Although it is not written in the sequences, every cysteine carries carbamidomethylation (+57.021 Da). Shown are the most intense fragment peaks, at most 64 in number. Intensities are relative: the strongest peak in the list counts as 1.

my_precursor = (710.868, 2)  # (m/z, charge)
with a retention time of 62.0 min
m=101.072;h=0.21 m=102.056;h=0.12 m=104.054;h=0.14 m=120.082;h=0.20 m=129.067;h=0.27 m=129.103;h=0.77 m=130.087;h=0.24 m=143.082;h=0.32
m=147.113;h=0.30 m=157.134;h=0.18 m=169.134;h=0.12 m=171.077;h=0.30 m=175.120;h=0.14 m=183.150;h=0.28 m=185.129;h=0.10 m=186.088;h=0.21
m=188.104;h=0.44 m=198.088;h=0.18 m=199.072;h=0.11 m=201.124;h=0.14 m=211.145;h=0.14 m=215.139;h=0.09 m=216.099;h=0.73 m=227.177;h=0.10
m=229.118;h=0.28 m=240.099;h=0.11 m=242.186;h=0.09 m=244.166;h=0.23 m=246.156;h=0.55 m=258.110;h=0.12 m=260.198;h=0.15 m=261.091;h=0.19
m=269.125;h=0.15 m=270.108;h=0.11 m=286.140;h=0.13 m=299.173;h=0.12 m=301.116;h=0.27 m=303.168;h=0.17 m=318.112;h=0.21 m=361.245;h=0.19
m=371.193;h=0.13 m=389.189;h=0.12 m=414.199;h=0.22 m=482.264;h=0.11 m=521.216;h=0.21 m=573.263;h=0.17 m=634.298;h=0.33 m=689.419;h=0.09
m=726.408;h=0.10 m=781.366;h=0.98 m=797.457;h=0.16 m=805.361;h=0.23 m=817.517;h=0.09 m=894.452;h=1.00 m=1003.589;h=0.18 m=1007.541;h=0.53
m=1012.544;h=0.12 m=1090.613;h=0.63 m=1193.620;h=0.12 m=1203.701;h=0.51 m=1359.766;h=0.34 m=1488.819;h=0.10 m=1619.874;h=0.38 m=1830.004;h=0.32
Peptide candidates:
* LDGQLLFICDAR [0.99]
Modifications: only the fixed ones
Formula: C62H101N17O19S
Calculated mass: 1419.7180 Da
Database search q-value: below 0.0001
Measured neutral mass: 1419.721 Da
Peaks accounted for:
ion	m/z
Q immonium	101.072
F immonium	120.082
y1+	175.120
a2+	201.124
b2+	229.118
y2+	246.156
b3+	286.140
int(GQL)	299.173
int(DGQ)	301.116
b4+	414.199
y4+	521.216
y5+	634.298
y6+	781.366
y7+	894.452
y8+	1007.541
Looks chimeric with: NTAIEQLKNPIMEGVLSADKNTITIK/4 at m/z 711.14, with y1+ 147.113, b2+ 216.099, y2+ 260.198, y3+ 361.245, y6+ 689.419, y7+ 817.517, b9+ 1012.544, y10+ 1090.613, y11+ 1203.701, y15+ 1619.874, y17+ 1830.004

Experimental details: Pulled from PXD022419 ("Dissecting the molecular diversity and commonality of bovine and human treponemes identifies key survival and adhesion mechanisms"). Experimental condition: material: cell pellet. Protein digestion was performed with trypsin. Data acquired on Q Exactive.